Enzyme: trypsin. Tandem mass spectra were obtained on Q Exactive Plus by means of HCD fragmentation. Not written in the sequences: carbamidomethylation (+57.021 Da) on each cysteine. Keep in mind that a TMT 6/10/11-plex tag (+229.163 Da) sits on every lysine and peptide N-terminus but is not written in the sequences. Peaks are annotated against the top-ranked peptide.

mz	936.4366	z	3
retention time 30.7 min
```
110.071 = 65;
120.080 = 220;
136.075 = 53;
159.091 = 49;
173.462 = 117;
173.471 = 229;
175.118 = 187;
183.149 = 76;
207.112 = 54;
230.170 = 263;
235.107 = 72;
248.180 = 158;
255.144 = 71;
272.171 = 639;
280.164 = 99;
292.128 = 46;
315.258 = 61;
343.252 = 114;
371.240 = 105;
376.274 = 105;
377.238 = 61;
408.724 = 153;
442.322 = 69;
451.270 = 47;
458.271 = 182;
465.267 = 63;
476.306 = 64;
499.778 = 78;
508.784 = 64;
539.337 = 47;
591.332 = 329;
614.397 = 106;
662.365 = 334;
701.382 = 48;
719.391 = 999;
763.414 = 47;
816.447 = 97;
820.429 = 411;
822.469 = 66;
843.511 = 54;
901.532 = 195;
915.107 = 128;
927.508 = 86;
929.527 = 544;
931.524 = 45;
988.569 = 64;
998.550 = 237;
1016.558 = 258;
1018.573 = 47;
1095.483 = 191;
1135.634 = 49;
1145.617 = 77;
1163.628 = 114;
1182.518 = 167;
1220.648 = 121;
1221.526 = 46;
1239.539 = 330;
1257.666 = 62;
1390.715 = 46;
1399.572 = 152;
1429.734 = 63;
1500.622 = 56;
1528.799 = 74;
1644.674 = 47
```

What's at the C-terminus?
Arginine [R].

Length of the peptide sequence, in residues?
It has 25 residues.

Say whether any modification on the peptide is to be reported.
Yes. To report: deamidation on N17.

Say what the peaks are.
175.118: y1
272.171: y2
371.240: y3
458.271: y4
763.414: y7
820.429: y8
1095.483: y10
1182.518: y11
1239.539: y12
1399.572: y13
1500.622: y14
1644.674: y16
377.238: b1
476.306: b2
591.332: b3
662.365: b4
719.391: b5
816.447: b6
929.527: b7
1016.558: b8
1163.628: b9
1220.648: b10
255.144: y2-NH3
1221.526: y12-H2O
701.382: b5-H2O
998.550: b8-H2O
1145.617: b9-H2O
1390.715: b12-H2O
901.532: a7
988.569: a8
1135.634: a9
207.112: int(SF-CO)
235.107: int(SF)
292.128: int(SFG)
120.080: immonium F
230.170: cleaved tag

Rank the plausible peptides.
FVDAGPISFGSTCGSCN[Deamidated]GTGFSVPR
Reliability: 99%

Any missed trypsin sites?
No, none.